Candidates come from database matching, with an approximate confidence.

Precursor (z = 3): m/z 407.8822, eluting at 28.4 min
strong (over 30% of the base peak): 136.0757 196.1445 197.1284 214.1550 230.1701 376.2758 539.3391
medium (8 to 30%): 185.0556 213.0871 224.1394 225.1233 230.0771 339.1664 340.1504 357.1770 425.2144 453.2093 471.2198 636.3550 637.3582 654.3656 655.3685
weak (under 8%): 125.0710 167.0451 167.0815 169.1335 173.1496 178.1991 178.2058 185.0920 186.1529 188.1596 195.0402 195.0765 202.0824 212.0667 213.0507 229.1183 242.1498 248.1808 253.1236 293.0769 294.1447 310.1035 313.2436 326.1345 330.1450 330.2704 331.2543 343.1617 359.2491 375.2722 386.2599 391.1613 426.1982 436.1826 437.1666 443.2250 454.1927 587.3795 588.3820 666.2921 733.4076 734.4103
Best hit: QIDNPDYK[TMT6plex] - 0.99
Formula: C51[13C]4H85N12[15N]O18 | Calculated mass: 1220.6240 Da | Error: +0.6 ppm | Cleavages seen: 6 of 7 | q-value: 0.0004 | Protein match: Calreticulin (Calr, P14211) | Taxon: Mus musculus | Precursor neutral mass: 1220.625 Da | Stretches of unproven order: Q1-I2
Annotation: 376.2758 y1; 136.0757 Y immonium; 539.3391 y2; 230.1701 cleaved tag; 214.1550 a2; 453.2093 b4-H2O; 339.1664 b3-H2O; 636.3550 y3-H2O; 213.0871 internal PD; 225.1233 b2-NH3; 230.0771 internal DN; 224.1394 b2-H2O; 471.2198 b4; 654.3656 y3; 340.1504 b3-NH3; 357.1770 b3; 454.1927 b4-NH3; 185.0920 internal PD-CO; 242.1498 b2; 359.2491 y1-NH3; 443.2250 a4; 202.0824 internal DN-CO; 343.1617 internal IDN; 733.4076 y4-H2O; 229.1183 internal ID

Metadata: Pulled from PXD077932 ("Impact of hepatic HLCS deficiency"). Origin (species): Mus musculus. Conditions of this sample: run type: fraction series; material: liver; genotype: Hlcs floxed; time: 24 h fasted; tmt mix: eGFP-injected control and iCre-injected Hlcs liver knockout; fraction: 13. Proteins were cut into peptides with trypsin. How were the spectra acquired? On Orbitrap Fusion Lumos, using HCD.